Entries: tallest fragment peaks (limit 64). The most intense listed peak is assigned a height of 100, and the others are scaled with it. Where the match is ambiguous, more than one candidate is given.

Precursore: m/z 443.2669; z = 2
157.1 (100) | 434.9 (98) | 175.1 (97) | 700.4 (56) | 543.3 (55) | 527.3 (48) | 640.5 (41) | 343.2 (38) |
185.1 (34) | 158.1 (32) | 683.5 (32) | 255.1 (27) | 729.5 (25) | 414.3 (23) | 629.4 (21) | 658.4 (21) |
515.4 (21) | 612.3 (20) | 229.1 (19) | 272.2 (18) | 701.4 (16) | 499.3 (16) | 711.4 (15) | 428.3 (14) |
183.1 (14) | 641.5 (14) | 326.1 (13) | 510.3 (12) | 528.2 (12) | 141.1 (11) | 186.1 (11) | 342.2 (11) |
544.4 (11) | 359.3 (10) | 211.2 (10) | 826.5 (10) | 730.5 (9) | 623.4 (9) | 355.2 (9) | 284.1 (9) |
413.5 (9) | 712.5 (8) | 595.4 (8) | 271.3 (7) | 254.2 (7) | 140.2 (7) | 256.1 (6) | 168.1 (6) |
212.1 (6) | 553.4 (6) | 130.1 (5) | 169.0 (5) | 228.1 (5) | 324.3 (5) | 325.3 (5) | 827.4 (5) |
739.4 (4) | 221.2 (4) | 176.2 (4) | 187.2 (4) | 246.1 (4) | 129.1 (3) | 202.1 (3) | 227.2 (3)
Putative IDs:
* RADAILAR: 0.99
Modified residues: none; Error: +0.1 ppm; Share of listed intensity explained: 53%; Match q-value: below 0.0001; Source protein: NAD(P)H nitroreductase acg (MSMEI_5108, I7G751); Residues: 113-120
Interpreted peaks:
mz,ion
129.1,a1
157.1,y1-H2O
175.1,y1
211.2,b2-NH3
229.1,y2-NH3
246.1,y2
272.2,y5(2+)
326.1,b3-NH3
342.2,y3-NH3
343.2,b3
359.3,y3
414.3,b4
499.3,a5
510.3,b5-NH3
527.3,b5
528.2,b5 13C
543.3,y5
544.4,y5 13C
623.4,b6-NH3
640.5,b6
641.5,b6 13C
658.4,y6
711.4,b7
729.5,y7
730.5,y7 13C

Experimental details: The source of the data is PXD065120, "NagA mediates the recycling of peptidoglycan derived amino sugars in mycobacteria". Sample species: Mycolicibacterium smegmatis. Protein cleavage by trypsin. Instrument = Orbitrap Fusion. Fragment m/z values are accurate only to about 0.5.